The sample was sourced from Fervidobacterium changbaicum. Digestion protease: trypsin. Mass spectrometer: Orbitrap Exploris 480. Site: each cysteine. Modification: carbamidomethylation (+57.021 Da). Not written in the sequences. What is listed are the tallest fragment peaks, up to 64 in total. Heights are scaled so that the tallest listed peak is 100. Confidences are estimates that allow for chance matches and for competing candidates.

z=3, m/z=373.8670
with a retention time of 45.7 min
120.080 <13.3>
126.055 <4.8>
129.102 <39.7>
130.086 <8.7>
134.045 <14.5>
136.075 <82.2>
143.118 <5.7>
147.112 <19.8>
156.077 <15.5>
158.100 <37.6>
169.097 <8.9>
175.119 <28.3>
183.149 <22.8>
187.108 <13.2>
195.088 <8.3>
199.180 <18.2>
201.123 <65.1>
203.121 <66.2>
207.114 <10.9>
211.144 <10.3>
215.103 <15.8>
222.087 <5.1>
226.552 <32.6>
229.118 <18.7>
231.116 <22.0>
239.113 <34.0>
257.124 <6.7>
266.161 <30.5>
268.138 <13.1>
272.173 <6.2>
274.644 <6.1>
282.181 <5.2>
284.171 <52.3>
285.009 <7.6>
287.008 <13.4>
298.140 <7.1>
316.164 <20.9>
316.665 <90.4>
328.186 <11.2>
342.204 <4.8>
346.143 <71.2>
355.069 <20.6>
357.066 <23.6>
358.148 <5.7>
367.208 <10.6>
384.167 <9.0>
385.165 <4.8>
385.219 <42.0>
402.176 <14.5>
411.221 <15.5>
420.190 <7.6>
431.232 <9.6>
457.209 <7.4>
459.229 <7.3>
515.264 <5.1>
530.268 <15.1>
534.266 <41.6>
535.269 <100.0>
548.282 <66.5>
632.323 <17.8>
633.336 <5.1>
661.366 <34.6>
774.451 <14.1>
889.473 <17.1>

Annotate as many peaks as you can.
129.102 is y1-H2O | 130.086 is y1-NH3 | 136.075 is immonium Y | 147.112 is y1 | 203.121 is a2 | 231.116 is b2 | 266.161 is y2-H2O | 274.644 is y4++ | 284.171 is y2 | 328.186 is internal VDL | 342.204 is internal DLI | 346.143 is b3 | 367.208 is y3-H2O | 384.167 is internal YTH-H2O | 385.219 is y3 | 402.176 is internal YTH | 431.232 is a4 | 459.229 is b4 | 515.264 is internal IYTH | 530.268 is y4-H2O | 548.282 is y4 | 661.366 is y5 | 774.451 is y6 | 889.473 is y7

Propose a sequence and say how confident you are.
{"MVDLIYTHK": "confident, 99%"}

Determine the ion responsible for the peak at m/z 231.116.
Ion b2 is the peak at m/z 231.116: the first 2 residues (MV), charge 1+.

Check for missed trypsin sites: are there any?
None present.

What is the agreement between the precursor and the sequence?
With a calculated m/z of 373.8671, the error comes to -0.2 ppm.

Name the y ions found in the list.
y1, y2, y3, y4, y5, y6 and y7.